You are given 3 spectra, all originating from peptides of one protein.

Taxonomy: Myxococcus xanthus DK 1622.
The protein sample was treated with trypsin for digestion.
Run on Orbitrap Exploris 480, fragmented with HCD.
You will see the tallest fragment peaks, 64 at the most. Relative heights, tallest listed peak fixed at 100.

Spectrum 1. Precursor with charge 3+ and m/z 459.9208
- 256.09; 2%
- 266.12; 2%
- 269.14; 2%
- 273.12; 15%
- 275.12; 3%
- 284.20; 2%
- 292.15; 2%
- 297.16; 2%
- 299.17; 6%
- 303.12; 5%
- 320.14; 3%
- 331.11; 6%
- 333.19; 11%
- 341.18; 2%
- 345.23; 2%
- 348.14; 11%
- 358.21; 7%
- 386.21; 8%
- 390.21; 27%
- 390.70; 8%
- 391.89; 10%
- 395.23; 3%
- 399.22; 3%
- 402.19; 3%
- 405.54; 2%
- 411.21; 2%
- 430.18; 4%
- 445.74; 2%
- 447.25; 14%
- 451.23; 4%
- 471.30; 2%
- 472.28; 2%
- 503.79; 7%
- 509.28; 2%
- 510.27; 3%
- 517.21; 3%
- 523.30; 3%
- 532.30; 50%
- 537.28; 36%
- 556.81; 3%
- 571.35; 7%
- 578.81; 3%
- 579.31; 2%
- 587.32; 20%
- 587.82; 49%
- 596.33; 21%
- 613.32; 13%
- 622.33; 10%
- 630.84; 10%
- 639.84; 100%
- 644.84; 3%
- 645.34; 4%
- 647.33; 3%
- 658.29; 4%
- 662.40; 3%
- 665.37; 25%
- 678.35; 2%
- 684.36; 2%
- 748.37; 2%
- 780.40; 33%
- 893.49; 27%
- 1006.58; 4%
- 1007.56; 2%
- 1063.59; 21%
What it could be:
  VSQGLLDKFGSAR (near certain)
Peaks accounted for: 269.14 is y5^2 | 273.12 is int SQG | 284.20 is int GLL | 297.16 is b3-H2O | 299.17 is int QGL | 333.19 is y3 | 386.21 is int SQGL | 390.21 is y4 | 390.70 is y7^2 | 399.22 is int GLLD | 503.79 is y9^2 | 532.30 is y10^2 | 537.28 is y5 | 587.32 is y11-H2O^2 | 587.82 is y11-NH3^2 | 596.33 is y11^2 | 630.84 is y12-H2O^2 | 639.84 is y12^2 | 665.37 is y6 | 780.40 is y7 | 893.49 is y8 | 1006.58 is y9 | 1063.59 is y10

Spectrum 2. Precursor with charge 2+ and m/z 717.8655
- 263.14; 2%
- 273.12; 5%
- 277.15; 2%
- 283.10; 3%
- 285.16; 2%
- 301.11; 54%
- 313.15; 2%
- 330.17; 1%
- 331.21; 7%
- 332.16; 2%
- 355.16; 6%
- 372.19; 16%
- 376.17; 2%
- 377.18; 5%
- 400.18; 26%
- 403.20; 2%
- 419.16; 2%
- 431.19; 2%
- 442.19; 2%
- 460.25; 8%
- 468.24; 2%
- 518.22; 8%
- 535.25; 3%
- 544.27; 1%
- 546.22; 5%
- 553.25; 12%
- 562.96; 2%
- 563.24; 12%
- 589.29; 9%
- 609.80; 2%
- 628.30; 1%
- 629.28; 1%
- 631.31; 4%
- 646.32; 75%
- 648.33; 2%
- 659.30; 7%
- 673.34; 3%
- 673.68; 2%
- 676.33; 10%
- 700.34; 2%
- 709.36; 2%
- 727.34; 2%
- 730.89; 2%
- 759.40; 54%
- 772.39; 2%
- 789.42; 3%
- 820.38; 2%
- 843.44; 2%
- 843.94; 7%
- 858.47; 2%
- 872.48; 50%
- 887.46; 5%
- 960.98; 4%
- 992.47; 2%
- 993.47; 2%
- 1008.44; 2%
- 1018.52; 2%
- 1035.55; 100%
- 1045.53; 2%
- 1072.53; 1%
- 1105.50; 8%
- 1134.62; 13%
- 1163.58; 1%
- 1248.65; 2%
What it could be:
  DANVYLIGEEVGR (near certain)
Peaks accounted for: 263.14 is int VY | 273.12 is a3 | 277.15 is int YL | 283.10 is b3-H2O | 285.16 is int ANV | 301.11 is b3 | 331.21 is y3 | 372.19 is a4 | 377.18 is int NVY | 400.18 is b4 | 460.25 is y4 | 535.25 is a5 | 546.22 is b5-NH3 | 563.24 is b5 | 589.29 is y5 | 628.30 is y6-H2O | 629.28 is y6-NH3 | 646.32 is y6 | 648.33 is a6 | 659.30 is b6-NH3 | 676.33 is b6 | 709.36 is prec-NH3^2 | 759.40 is y7 | 772.39 is b7-NH3 | 789.42 is b7 | 872.48 is y8 | 1018.52 is y9-NH3 | 1035.55 is y9 | 1134.62 is y10 | 1248.65 is y11

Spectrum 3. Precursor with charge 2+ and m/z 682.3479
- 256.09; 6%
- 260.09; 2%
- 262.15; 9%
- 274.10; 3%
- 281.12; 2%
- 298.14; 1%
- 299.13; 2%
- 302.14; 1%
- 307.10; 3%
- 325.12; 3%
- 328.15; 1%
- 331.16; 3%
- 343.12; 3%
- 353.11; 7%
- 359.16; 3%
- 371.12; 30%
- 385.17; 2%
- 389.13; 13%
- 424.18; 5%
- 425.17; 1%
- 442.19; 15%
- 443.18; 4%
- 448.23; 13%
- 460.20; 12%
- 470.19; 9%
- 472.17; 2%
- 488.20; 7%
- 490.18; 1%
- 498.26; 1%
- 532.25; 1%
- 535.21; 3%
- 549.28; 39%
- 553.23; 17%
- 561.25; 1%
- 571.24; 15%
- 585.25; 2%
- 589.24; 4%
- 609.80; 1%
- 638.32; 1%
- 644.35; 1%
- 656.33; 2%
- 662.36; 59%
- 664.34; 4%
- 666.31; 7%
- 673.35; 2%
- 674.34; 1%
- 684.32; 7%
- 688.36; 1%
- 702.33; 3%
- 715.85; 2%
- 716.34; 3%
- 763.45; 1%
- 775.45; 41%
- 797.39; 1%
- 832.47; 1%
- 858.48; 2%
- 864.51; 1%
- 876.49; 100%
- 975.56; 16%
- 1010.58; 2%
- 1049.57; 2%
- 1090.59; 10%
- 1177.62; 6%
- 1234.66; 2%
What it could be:
  EGSDVTIITWSR (near certain)
Peaks accounted for: 256.09 is b3-H2O | 260.09 is int GSD | 262.15 is y2 | 274.10 is b3 | 302.14 is int SDV | 359.16 is int GSDV | 371.12 is b4-H2O | 389.13 is b4 | 448.23 is y3 | 460.20 is a5 | 470.19 is b5-H2O | 488.20 is b5 | 532.25 is y4-NH3 | 549.28 is y4 | 561.25 is a6 | 571.24 is b6-H2O | 589.24 is b6 | 644.35 is y5-H2O | 662.36 is y5 | 673.35 is prec-H2O^2 | 674.34 is a7 | 684.32 is b7-H2O | 702.33 is b7 | 775.45 is y6 | 858.48 is y7-H2O | 876.49 is y7 | 975.56 is y8 | 1090.59 is y9 | 1177.62 is y10

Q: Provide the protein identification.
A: Pyruvate dehydrogenase complex, E1 component, pyruvate dehydrogenase, beta subunit (pdhB, Q1D8Y7).

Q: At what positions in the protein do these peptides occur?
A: DANVYLIGEEVGR (21-33), VSQGLLDKFGSAR (40-52), EGSDVTIITWSR (200-211).

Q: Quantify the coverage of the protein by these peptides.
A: 38 of the 328 residues, or 12%.